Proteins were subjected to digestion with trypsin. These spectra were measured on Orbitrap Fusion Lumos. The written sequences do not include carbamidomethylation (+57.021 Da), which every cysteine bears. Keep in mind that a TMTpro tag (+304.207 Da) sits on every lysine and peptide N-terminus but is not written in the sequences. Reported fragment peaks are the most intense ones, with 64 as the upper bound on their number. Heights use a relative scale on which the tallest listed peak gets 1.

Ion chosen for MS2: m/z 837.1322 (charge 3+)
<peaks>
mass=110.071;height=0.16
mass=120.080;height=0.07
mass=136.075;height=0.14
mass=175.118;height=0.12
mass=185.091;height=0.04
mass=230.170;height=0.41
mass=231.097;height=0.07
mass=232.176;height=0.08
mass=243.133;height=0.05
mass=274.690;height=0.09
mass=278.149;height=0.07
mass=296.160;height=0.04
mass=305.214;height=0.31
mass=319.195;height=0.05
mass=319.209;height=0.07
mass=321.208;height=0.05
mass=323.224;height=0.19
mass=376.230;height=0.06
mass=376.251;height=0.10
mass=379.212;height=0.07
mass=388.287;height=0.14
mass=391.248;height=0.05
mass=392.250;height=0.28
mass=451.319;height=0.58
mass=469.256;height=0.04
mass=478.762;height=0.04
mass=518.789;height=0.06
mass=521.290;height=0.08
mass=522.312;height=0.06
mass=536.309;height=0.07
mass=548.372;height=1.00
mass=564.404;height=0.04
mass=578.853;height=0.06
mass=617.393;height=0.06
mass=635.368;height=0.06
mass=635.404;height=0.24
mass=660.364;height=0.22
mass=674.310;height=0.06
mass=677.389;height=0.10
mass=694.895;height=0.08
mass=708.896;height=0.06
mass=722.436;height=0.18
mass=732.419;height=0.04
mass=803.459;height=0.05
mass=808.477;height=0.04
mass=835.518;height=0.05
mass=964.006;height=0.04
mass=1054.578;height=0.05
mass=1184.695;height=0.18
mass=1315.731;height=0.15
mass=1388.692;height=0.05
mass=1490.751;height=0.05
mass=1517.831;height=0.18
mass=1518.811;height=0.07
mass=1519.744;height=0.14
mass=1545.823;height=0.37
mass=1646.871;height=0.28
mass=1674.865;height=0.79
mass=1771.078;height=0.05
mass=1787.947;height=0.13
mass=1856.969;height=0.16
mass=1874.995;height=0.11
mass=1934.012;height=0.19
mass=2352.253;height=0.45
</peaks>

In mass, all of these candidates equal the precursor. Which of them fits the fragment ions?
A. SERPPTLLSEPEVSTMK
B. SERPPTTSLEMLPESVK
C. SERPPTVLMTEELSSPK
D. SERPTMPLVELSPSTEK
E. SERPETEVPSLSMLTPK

C
Matching the b and y ions to the spectrum gives 4 for A, 6 for B, 17 for C, 5 for D and 6 for E.

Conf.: 0.99
Peaks accounted for: 451.319 -> y_1 | 548.372 -> y_2 | 274.690 -> y_2 2+ | 635.404 -> y_3 | 722.436 -> y_4 | 835.518 -> y_5 | 392.250 -> b_1 | 521.290 -> b_2 | 677.389 -> b_3 | 536.309 -> b_7 2+ | 1184.695 -> b_8 | 1315.731 -> b_9 | 708.896 -> b_10 2+ | 1545.823 -> b_11 | 1674.865 -> b_12 | 1787.947 -> b_13 | 1874.995 -> b_14 | 617.393 -> y_3-H2O | 660.364 -> b_3-NH3 | 379.212 -> b_4-NH3 2+ | 1054.578 -> b_7-NH3 | 1856.969 -> b_14-H2O | 1517.831 -> a_11 | 1646.871 -> a_12 | 185.091 -> SP internal | 231.097 -> TE internal | 243.133 -> EL internal | 278.149 -> PPT-H2O internal | 296.160 -> PPT internal | 305.214 -> tag ion